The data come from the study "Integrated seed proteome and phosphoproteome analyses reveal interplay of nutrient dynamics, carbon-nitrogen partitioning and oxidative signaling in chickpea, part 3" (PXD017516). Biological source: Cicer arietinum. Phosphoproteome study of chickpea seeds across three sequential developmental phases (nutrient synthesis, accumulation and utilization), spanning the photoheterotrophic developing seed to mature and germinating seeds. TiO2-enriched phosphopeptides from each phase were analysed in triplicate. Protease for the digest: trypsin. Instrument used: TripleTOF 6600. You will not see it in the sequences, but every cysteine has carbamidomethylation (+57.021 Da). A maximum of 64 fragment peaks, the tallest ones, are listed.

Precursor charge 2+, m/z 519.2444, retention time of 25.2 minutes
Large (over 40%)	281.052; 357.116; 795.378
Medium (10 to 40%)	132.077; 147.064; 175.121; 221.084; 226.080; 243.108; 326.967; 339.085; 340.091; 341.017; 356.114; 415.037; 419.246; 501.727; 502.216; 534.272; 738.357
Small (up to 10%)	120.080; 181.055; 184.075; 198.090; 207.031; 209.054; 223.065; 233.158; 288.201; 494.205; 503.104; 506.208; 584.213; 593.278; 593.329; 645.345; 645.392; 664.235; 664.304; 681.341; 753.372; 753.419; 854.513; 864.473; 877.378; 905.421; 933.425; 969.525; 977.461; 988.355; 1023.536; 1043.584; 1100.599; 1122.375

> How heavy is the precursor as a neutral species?
1036.474 Da, from (m/z − 1.00728) × 2.

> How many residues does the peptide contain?
9 residues long.

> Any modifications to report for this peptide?
Negative.

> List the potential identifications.
1. NQGGFDMIR	99%

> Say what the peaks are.
mz,ion
120.080,immonium F
175.121,y1
226.080,b2-NH3
243.108,b2
288.201,y2
419.246,y3
534.272,y4
664.304,y5-NH3
681.341,y5
738.357,y6
795.378,y7
905.421,y8-H2O

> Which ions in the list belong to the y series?
y1, y2, y3, y4, y5, y6 and y7.